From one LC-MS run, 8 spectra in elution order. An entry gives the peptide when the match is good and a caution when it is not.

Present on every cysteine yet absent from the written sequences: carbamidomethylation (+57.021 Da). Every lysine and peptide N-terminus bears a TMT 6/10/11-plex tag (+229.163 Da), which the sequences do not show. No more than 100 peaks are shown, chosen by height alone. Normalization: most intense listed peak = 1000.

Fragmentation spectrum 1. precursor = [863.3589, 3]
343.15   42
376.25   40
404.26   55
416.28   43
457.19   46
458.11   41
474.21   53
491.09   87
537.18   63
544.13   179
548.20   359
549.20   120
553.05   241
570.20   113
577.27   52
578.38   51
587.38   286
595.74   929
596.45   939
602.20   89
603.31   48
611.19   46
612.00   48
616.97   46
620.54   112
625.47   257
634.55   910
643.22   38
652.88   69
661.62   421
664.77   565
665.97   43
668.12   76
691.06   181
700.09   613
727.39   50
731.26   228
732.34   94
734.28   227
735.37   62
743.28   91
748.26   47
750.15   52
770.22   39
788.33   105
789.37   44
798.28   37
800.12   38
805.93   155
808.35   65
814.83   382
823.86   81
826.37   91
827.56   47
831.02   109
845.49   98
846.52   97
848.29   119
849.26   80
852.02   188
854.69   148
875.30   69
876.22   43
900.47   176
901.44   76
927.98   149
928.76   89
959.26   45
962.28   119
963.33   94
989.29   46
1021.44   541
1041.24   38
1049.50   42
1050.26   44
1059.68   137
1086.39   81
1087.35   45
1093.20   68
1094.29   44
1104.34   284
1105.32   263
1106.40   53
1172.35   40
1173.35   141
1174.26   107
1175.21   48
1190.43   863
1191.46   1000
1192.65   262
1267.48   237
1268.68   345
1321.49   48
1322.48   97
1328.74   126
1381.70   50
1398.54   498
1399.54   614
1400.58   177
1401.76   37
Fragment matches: 404.26 (y4), 491.09 (y5 +S), 548.20 (y6 +G), 734.28 (y7 +W), 848.29 (y8 +N), 962.28 (y9 +N), 1190.43 (y11 +PM), 595.74 (y11 2+), 1321.49 (y12 +M), 661.62 (y12 2+), 743.28 (y13 2+ +Y), 474.21 (b2 +ED), 602.20 (b3 +Q), 731.26 (b4 +E), 788.33 (b5 +G), 875.30 (b6 +S), 989.29 (b8 +GG), 1104.34 (b9 +D), 1267.48 (b10 +Y), 1398.54 (b11 +M), 700.09 (b11 2+), 748.26 (b12 2+ +P), 927.98 (b15 2+ +MNN), 770.22 (b5-H2O), 1086.39 (b9-H2O), 549.20 (y6 isotope), 732.34 (b4 isotope), 735.37 (y7 isotope), 789.37 (b5 isotope), 849.26 (y8 isotope), 876.22 (b6 isotope)
Plausible peptides: {"EDQEGSGGDYMPMNNWGSGN[+0.9840]GR": "90%"}
Modified residues: deamidation on N20; Intensity explained: 36%; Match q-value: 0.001

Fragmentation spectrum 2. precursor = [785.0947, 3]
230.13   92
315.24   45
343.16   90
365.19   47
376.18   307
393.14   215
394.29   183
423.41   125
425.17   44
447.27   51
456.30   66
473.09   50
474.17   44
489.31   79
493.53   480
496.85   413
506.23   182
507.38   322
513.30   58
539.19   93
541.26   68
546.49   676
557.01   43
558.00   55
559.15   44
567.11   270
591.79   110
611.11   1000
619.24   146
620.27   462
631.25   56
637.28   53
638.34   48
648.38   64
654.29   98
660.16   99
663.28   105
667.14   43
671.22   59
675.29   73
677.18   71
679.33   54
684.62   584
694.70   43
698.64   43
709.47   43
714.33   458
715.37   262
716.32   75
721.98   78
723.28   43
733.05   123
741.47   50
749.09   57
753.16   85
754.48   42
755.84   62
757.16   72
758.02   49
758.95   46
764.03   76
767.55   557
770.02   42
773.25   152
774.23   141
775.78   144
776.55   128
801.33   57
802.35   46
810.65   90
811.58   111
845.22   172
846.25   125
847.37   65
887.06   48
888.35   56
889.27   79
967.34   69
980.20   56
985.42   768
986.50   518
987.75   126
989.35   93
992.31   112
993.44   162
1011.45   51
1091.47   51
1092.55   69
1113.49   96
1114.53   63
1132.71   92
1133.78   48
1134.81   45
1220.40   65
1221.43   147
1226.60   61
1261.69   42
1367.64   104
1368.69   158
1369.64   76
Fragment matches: 376.18 (y1 +K), 489.31 (y2 +L), 714.33 (y4 +PQ), 801.33 (y5 +S), 888.35 (y6 +S), 985.42 (y7 +P), 567.11 (y8 2+ +F), 1261.69 (y9 +E), 631.25 (y9 2+), 754.48 (y11 2+ +FV), 845.22 (b6), 992.31 (b7 +F), 496.85 (b7 2+), 1091.47 (b8 +V), 546.49 (b8 2+), 1220.40 (b9 +E), 611.11 (b9 2+), 1367.64 (b10 +F), 684.62 (b10 2+), 733.05 (b11 2+ +P), 989.35 (b16 2+), 767.55 (b12-H2O 2+), 715.37 (y4 isotope), 986.50 (y7 isotope)
Plausible peptides: {"CSPTVAFVEFPSSPQLK selected as M+1": "99%"}
Modified residues: only the fixed ones; Intensity explained: 49%; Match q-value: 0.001

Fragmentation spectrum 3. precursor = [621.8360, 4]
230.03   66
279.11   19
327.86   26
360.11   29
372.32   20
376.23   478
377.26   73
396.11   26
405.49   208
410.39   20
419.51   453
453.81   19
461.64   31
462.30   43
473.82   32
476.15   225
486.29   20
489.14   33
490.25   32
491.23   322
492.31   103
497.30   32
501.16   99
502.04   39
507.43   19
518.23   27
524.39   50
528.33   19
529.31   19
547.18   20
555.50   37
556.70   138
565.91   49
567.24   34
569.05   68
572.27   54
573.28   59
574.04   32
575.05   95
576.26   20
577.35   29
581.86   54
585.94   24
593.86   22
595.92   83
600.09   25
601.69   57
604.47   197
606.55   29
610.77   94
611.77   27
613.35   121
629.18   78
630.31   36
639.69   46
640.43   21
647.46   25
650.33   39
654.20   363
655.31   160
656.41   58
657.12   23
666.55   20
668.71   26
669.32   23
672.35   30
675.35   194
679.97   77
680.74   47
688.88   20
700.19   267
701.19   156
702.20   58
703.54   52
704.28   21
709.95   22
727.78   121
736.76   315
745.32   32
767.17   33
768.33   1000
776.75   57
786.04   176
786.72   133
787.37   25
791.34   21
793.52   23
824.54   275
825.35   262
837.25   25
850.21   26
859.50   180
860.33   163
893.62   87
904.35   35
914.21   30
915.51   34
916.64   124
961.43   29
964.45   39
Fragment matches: 376.23 (y1 +K), 491.23 (y2 +D), 654.20 (y3 +Y), 675.35 (y9 2+), 768.33 (y10 2+ +W), 824.54 (y11 2+ +L), 501.16 (b3 +AAE), 629.18 (b4 +Q), 700.19 (b5 +A), 837.25 (b6 +H), 419.51 (b6 2+), 476.15 (b7 2+ +L), 604.47 (b9 2+ +WA), 736.76 (b11 2+ +E[+21.9819]L), 786.04 (b12 2+ +V), 859.50 (b13 2+ +F), 727.78 (b11-NH3 2+ or b11-H2O 2+), 377.26 (y1 isotope), 492.31 (y2 isotope), 502.04 (b3 isotope), 630.31 (b4 isotope), 655.31 (y3 isotope), 701.19 (b5 isotope)
Plausible peptides: {"AAEQAHLWAELVFLYDK with a sodium ion in place of a proton (+21.982 Da) (unlocalised)": "90%"}

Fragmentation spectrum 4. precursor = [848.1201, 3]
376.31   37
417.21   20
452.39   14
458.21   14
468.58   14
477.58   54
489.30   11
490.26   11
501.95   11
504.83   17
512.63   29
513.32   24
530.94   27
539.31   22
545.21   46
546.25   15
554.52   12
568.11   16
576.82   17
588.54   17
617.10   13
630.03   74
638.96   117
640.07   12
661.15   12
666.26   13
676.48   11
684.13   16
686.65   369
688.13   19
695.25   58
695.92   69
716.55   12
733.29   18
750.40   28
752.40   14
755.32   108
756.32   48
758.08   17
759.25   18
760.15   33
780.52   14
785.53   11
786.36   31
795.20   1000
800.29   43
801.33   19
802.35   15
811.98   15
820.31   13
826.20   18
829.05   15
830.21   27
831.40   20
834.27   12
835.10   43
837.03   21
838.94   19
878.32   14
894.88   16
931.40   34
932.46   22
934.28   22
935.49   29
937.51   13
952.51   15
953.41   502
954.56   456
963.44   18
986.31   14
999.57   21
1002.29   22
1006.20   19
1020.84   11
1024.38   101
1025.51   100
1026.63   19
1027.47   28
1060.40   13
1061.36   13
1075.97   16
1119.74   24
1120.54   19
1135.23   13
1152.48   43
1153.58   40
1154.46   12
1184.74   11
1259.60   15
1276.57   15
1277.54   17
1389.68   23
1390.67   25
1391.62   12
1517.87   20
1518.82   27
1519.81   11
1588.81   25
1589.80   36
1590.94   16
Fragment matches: 545.21 (y4), 755.32 (y6 +PL), 953.41 (y8 +PT), 1024.38 (y9 +A), 512.63 (y9 2+), 800.29 (b5), 931.40 (b6 +M), 638.96 (b9 2+ +EDT), 1389.68 (b10 +L), 695.25 (b10 2+), 1589.80 (b12 +Q[+0.9840]A), 795.20 (b12 2+), 999.57 (b16 2+), 935.49 (y8-H2O), 686.65 (b10-H2O 2+), 786.36 (b12-H2O 2+), 546.25 (y4 isotope), 756.32 (y6 isotope), 801.33 (b5 isotope), 932.46 (b6 isotope), 1590.94 (b12 isotope)
Plausible peptides: {"GLTWLMEDTLQ[+0.9840]APTPLQIER": "35%", "GLTWLMEDTLQAPTPLQ[+0.9840]IER": "10%"}
The fragments leave the site open.

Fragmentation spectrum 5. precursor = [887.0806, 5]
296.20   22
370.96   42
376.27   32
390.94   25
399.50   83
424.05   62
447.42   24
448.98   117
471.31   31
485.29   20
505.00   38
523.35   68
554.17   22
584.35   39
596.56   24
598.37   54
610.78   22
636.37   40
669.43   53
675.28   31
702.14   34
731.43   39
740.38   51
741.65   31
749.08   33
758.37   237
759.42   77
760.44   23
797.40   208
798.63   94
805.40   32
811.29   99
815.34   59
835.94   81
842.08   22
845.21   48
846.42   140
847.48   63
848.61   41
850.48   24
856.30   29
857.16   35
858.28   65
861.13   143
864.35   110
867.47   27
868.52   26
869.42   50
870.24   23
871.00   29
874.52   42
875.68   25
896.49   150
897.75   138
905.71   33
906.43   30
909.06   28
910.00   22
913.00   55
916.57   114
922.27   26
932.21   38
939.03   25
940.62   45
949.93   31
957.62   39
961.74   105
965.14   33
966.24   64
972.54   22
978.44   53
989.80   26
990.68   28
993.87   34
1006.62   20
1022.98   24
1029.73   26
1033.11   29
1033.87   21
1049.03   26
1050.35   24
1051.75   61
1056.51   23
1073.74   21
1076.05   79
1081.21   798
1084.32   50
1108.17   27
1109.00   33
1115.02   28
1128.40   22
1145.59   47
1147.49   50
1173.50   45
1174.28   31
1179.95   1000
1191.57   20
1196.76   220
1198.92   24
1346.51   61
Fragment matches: 376.27 (y1 +K), 523.35 (y2 +F), 636.37 (y3 +I), 846.42 (y5 +PI), 758.37 (y11 2+), 1081.21 (y27 3+), 485.29 (b3 +AIA), 598.37 (b4 +I), 669.43 (b5 +A), 740.38 (b6 +A), 797.40 (b7 +G), 896.49 (b8 +V), 448.98 (b8 2+), 1191.57 (b11 +PVV), 1196.76 (y8-NH3), 847.48 (y5 isotope)
Plausible peptides: {"AIAIAAGVPVVPGTDAPITSLHEAHEFSNTYGFPIIFK + a sodium ion in place of a proton (+21.982 Da) (site open)": "90%"}

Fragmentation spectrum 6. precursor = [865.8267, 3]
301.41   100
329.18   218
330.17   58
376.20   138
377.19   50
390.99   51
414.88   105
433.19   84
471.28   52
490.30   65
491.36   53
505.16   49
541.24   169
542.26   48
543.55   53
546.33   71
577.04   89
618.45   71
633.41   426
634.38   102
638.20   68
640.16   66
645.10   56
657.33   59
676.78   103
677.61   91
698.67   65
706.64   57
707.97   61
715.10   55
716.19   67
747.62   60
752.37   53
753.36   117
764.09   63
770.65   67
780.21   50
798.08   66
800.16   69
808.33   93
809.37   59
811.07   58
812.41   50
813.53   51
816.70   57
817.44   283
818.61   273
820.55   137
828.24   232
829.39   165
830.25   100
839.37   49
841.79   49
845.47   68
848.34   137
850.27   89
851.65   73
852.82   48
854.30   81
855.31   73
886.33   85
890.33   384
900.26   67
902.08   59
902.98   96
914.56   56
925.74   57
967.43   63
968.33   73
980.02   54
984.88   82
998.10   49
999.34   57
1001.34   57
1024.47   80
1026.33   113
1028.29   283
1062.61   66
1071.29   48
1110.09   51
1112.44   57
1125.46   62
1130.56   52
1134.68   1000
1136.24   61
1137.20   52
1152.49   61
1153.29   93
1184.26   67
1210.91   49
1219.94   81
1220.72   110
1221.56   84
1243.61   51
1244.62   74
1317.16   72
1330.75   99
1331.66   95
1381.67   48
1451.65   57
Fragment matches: 376.20 (y1 +K), 433.19 (y2 +G), 546.33 (y3 +I), 817.44 (y6 +ATV), 1152.49 (y9 +PTD[+21.9819]), 577.04 (y9 2+), 633.41 (y10 2+ +L), 848.34 (y14 2+), 1028.29 (y17 2+ +VLF), 329.18 (b1 +V), 541.24 (b3 +PD), 753.36 (b5 +VL), 1330.75 (b10), 890.33 (b14 2+), 377.19 (y1 isotope), 542.26 (b3 isotope), 1331.66 (b10 isotope)
Plausible peptides: {"VPDVLFTTIDLPTDATVIGK with a sodium ion in place of a proton (+21.982 Da); the site is not settled": "90%"}

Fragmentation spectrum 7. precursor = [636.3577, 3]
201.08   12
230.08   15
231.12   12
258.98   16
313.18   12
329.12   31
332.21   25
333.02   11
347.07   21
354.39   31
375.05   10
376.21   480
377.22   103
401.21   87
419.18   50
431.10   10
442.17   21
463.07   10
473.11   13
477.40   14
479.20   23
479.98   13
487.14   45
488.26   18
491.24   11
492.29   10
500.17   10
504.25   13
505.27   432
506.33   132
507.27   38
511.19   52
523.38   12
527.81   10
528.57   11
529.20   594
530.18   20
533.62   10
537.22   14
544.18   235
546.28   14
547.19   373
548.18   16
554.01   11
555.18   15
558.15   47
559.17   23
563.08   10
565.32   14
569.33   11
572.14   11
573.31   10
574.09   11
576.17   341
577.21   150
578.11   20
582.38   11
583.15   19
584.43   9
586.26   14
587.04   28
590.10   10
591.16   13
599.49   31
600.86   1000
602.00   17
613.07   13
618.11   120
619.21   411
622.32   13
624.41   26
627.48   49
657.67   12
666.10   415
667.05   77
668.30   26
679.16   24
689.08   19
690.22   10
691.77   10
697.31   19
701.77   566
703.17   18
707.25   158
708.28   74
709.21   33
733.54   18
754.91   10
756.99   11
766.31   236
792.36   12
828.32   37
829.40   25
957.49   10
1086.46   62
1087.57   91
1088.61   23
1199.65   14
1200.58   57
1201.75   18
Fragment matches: 376.21 (y1 +K), 505.27 (y2 +E), 576.17 (y3 +A), 707.25 (y4 +M), 1087.57 (b7), 544.18 (b7 2+), 1200.58 (b8 +I), 600.86 (b8 2+), 666.10 (b9 2+ +M), 701.77 (b10 2+ +A), 766.31 (b11 2+ +E), 487.14 (y2-H2O), 377.22 (y1 isotope), 488.26 (y2-H2O isotope), 506.33 (y2 isotope), 577.21 (y3 isotope), 708.28 (y4 isotope), 1088.61 (b7 isotope), 1201.75 (b8 isotope)
Plausible peptides: {"LIQ[+0.9840]LMEEIMAEK": "70%"}

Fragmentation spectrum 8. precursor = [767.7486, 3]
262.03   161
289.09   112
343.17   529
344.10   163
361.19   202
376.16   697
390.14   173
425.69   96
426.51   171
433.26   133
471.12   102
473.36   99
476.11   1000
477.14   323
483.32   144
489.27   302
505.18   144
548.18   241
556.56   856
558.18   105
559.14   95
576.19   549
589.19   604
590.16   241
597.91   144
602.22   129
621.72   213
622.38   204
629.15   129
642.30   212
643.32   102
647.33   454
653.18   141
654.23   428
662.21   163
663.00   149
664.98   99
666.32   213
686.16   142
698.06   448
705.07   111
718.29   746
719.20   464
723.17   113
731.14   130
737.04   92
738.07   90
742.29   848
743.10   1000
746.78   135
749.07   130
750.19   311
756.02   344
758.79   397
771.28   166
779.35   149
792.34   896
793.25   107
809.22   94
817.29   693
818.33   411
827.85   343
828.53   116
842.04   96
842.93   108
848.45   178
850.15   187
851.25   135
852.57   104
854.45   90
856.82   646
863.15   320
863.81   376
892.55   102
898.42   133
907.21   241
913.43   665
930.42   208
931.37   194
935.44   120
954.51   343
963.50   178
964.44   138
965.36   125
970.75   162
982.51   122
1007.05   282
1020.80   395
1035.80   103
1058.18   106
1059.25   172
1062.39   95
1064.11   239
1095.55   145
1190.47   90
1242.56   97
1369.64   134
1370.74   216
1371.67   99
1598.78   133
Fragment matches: 262.03 (y2 +SR), 361.19 (y3 +V), 476.11 (y4 +D), 589.19 (y5 +L), 718.29 (y6 +E), 817.29 (y7 +V), 930.42 (y8 +L), 343.17 (b1 +L), 666.32 (b4 +PPE), 779.35 (b5 +I), 622.38 (b9 2+), 686.16 (b10 2+ +Q), 743.10 (b11 2+ +L), 792.34 (b12 2+ +V), 856.82 (b13 2+ +E), 913.43 (b14 2+ +L), 1020.80 (b16 2+ +DV), 1064.11 (b17 2+ +S), 477.14 (y4 isotope), 590.16 (y5 isotope)
Plausible peptides: {"LPPEIAN[+0.9840]FMQLVELDVSR": "60%", "LPPEIANFMQ[+0.9840]LVELDVSR": "35%"}
The fragments leave the site open.

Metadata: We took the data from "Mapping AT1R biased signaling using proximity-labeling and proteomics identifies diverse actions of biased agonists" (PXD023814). Sample organism: Homo sapiens. Experimental condition: material: cells (streptavidin-enriched proximity-labeled proteins); genotype: doxycycline-inducible AT1R-APEX overexpression; extract: biotin-streptavidin enrichment; method: TMT multiplexed labeling, Orbitrap. Proteins were subjected to digestion with trypsin. These are CID spectra. Fragment masses are of low resolution, good to about 0.5 m/z.